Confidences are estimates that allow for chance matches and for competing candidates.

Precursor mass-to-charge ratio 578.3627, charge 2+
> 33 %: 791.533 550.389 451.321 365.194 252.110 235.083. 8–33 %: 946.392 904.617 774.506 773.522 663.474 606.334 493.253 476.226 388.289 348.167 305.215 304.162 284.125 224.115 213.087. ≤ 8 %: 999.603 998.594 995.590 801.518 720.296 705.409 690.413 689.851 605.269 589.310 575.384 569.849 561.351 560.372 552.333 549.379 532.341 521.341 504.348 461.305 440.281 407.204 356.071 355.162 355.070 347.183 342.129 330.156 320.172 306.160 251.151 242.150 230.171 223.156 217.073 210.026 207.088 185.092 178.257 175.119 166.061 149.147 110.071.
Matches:
  NHIQLVK[TMTpro] (prob. 0.99)
Mass error: +1.1 ppm
Explained intensity: 71%
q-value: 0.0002
Order taken from the database: none
Labelled peaks:
mz,ion
110.071,Imm-H
223.156,int(HI-CO)
224.115,a_2
235.083,b_2-NH3
242.150,int(IQ)
251.151,int(HI)
252.110,b_2
305.215,cleaved tag
347.183,b_3-H2O
348.167,b_3-NH3
365.194,b_3
451.321,y_1
476.226,b_4-NH3
493.253,b_4
521.341,y_6^2+
550.389,y_2
569.849,p-NH3^2+
589.310,b_5-NH3
606.334,b_5
663.474,y_3
705.409,b_6
773.522,y_4-H2O
774.506,y_4-NH3
791.533,y_4
904.617,y_5

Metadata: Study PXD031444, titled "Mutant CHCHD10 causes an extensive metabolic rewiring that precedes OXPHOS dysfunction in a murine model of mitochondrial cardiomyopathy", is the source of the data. Origin (species): Mus musculus. Proteins were proteolysed with trypsin. MS instrument: Orbitrap Fusion Lumos | fragmentation: HCD.